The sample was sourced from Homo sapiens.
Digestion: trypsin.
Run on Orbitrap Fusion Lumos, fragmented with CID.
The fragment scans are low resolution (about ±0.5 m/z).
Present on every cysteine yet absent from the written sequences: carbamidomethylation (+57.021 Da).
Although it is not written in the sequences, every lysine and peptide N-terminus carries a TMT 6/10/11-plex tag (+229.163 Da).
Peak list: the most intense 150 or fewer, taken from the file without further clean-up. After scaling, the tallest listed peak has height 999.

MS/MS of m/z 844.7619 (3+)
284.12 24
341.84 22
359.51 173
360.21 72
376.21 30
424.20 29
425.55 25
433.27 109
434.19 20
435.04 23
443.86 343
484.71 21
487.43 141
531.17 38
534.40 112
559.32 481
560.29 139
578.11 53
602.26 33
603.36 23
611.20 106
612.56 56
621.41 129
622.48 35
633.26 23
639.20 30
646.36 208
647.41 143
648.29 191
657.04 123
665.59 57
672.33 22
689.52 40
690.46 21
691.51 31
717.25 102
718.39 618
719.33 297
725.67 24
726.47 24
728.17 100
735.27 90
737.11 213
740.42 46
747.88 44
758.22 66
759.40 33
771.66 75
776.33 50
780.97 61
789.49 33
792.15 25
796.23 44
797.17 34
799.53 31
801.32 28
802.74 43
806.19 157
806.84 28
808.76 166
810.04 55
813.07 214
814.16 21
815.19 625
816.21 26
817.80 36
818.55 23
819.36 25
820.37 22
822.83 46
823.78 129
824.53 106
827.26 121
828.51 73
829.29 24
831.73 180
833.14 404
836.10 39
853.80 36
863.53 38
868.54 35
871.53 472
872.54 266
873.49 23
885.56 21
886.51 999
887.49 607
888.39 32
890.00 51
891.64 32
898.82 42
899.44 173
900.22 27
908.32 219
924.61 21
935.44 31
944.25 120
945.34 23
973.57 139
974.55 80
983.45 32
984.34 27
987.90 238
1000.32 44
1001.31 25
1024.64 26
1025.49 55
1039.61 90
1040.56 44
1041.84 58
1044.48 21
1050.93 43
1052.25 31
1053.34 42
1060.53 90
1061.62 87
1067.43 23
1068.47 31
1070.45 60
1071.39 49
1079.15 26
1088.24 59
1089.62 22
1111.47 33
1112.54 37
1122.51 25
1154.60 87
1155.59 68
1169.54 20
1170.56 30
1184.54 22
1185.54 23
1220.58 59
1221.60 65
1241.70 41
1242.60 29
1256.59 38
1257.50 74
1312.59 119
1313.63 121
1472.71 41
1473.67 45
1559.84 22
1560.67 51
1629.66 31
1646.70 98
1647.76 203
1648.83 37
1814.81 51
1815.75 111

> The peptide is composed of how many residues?
A total of 21 residues.

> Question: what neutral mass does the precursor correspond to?
(m/z − 1.00728) × 3 = 2531.264 Da.

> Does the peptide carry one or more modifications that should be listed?
No, nothing to report.

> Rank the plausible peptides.
ESISPQPADSACSSPAPSTGK
Estimated confidence: 99%

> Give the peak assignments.
376.21 (y1), 433.27 (y2), 534.40 (y3), 621.41 (y4), 718.39 (y5), 789.49 (y6), 886.51 (y7), 443.86 (y7++), 973.57 (y8), 487.43 (y8++), 1060.53 (y9), 1220.58 (y10), 611.20 (y10++), 831.73 (y15++), 944.25 (y17++), 987.90 (y18++), 559.32 (b3), 871.53 (b6), 1039.61 (b8), 1154.60 (b9), 1241.70 (b10), 1312.59 (b11), 657.04 (b11++), 1472.71 (b12), 737.11 (b12++), 1559.84 (b13), 1646.70 (b14), 823.78 (b14++), 1814.81 (b16), 908.32 (b16++), 868.54 (y7-H2O), 815.19 (b14-H2O++), 646.36 (b4 or y11++), 648.29 (b11-H2O++ or b11-NH3++), 434.19 (y2 iso1), 560.29 (b3 iso1), 622.48 (y4 iso1), 719.33 (y5 iso1), 887.49 (y7 iso1), 974.55 (y8 iso1), 1040.56 (b8 iso1), 1155.59 (b9 iso1), 1242.60 (b10 iso1), 1313.63 (b11 iso1), 1473.67 (b12 iso1)

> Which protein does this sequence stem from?
Sentrin-specific protease 6 (SENP6, Q9GZR1), residues 349 to 369.

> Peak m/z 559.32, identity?
The peak at m/z 559.32 is the ion b3, which here means the first 3 residues (ESI), charge 1+.

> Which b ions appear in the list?
b3, b6, b8, b9, b10, b11, b12, b13, b14 and b16.